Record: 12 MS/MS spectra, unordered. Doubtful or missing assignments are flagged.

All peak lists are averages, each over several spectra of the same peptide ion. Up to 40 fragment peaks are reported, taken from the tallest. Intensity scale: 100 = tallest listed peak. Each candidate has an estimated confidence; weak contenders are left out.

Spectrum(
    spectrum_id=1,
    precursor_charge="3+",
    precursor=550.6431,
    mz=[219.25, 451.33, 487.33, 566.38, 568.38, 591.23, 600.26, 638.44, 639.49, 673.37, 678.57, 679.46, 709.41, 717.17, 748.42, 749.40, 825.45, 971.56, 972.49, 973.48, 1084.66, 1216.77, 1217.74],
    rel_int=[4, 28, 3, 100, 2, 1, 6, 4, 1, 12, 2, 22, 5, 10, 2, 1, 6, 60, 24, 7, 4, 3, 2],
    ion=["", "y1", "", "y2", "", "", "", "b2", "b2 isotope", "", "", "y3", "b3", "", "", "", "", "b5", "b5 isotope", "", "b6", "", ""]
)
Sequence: (itraq8)-FWADFIDK(itraq8)
Match probability: 99%

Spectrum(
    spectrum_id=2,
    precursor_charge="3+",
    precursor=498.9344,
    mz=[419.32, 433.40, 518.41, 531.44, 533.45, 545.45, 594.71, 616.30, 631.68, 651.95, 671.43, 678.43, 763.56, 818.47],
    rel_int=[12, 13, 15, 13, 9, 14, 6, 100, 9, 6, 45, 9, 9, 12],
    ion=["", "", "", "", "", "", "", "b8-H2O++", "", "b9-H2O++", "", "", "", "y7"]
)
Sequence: (itraq8)-IVC(cam)ENTLDAR
Match probability: 60%
Close rivals: something unlisted (40%)

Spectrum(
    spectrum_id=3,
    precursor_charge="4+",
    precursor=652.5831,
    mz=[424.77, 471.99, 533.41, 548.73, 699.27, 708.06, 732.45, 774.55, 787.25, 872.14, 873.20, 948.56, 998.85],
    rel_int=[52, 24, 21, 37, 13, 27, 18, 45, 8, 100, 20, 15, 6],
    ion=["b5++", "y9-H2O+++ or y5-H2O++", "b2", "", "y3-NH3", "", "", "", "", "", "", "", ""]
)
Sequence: (itraq8)-EVESVVNDQSQQDEHQK(itraq8)
Match probability: 60%
Close rivals: something unlisted (40%)

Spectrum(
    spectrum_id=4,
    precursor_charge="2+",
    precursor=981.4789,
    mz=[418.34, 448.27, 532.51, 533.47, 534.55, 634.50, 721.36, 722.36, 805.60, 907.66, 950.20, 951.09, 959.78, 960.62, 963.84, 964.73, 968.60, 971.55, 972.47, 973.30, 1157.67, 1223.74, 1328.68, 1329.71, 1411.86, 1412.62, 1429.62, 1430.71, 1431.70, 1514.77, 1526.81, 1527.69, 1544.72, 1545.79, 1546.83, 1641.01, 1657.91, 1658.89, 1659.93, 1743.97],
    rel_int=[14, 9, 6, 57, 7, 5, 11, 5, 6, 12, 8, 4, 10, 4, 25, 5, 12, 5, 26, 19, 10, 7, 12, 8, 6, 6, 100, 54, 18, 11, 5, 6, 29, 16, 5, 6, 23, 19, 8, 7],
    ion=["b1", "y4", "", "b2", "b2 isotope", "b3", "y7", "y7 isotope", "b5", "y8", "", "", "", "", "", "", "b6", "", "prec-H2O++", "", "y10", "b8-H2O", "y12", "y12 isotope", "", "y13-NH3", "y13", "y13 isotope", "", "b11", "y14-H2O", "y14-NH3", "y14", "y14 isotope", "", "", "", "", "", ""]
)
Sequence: (itraq8)-LDTGNYSWGSEATTR
Match probability: 99%

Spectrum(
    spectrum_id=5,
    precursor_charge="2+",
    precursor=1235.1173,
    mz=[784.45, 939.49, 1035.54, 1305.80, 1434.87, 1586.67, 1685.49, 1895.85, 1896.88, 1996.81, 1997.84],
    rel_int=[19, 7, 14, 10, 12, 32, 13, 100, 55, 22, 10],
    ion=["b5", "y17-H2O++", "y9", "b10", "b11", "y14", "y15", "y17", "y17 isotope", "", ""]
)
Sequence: (itraq8)-GLVPLVGSYDESWC(cam)QGLDGL
Match probability: 90%

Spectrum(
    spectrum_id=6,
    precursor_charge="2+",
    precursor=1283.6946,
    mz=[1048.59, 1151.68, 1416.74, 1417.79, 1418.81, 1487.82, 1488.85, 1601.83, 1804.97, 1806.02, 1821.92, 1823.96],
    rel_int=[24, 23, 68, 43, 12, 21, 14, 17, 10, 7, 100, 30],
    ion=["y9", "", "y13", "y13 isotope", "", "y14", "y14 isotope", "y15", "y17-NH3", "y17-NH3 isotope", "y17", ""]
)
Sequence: (itraq8)-IVLDGYNAPVTAGNFVDLVER
Match probability: 90%

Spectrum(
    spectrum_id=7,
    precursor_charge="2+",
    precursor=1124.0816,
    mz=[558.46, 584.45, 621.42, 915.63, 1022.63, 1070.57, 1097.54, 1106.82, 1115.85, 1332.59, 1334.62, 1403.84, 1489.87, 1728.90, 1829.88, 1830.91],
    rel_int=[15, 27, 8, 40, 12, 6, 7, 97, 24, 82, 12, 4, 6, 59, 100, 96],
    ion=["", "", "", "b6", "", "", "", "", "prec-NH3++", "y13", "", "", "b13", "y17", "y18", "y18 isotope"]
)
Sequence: (itraq8)-LTTPVVSGASQGSGEYFSR
Match probability: 60%
Close rivals: something unlisted (40%)

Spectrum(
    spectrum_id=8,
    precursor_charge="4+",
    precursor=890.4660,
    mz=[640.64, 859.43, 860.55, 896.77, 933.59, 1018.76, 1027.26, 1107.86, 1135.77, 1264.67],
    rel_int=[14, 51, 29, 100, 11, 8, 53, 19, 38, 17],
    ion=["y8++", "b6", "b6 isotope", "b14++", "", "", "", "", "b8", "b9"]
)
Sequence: (itraq8)-GVAPTEFEEQVTQALFDLENTNQELK(itraq8)
Match probability: 60%
Close rivals: something unlisted (40%)

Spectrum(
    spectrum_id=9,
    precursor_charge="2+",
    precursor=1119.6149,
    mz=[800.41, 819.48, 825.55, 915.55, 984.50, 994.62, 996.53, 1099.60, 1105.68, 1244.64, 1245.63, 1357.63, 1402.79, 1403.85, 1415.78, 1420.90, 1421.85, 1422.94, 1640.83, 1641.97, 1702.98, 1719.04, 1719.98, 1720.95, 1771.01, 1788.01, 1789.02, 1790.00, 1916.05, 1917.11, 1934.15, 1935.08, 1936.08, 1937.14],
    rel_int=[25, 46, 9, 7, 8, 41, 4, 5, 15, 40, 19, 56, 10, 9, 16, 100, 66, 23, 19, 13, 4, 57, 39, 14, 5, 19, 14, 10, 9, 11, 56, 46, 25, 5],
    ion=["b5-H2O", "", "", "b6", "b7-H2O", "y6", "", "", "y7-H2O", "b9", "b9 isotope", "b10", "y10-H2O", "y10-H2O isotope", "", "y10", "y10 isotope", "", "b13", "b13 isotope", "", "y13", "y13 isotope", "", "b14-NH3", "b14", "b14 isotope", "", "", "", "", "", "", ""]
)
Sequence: (itraq8)-TNPSNPSIELGPEFK(itraq8)
Match probability: 99%

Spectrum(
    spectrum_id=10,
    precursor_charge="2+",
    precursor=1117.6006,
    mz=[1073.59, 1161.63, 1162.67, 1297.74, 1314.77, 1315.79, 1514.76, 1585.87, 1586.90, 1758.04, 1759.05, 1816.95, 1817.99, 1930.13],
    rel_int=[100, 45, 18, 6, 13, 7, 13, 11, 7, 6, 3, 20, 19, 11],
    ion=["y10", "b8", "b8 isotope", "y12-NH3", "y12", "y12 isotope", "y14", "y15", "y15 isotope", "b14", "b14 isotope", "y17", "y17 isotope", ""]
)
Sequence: (itraq8)-IC(cam)AAAEQIPLSSLVMGNR
Match probability: 90%

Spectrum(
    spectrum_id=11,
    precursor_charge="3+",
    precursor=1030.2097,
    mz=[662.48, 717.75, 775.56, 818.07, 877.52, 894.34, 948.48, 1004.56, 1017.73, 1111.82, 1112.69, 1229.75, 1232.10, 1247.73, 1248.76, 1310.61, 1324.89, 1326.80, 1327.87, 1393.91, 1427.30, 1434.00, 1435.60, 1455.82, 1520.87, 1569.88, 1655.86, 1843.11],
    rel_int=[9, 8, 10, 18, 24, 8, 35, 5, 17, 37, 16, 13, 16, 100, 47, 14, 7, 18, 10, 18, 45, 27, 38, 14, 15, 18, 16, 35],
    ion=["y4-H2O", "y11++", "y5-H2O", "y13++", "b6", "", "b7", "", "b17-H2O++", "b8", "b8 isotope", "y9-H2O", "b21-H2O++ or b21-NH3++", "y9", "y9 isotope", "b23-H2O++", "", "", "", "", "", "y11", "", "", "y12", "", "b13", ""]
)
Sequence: (itraq8)-SALVTTAYDVENSGEPIEDLATGK(itraq8)
Match probability: 90%

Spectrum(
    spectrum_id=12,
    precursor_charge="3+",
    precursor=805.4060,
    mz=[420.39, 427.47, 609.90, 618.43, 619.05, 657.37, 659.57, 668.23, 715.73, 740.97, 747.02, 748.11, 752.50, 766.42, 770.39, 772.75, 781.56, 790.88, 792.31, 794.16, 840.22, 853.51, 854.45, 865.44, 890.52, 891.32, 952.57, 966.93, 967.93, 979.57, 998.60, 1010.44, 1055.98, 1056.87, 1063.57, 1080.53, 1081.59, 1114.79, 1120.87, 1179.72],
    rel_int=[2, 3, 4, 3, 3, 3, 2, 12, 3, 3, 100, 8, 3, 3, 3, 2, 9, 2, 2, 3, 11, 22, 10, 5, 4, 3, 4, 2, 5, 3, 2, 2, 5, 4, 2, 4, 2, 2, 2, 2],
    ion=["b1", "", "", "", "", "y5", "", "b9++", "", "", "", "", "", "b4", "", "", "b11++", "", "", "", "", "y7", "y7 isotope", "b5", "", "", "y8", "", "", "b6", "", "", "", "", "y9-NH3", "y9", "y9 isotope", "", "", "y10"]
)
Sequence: (itraq8)-DMSQVNQQVQVPVSHEER
Match probability: 99%

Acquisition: Source organism: Arabidopsis thaliana. Fragmentation method: CID. Fragment tolerance: 0.5 m/z.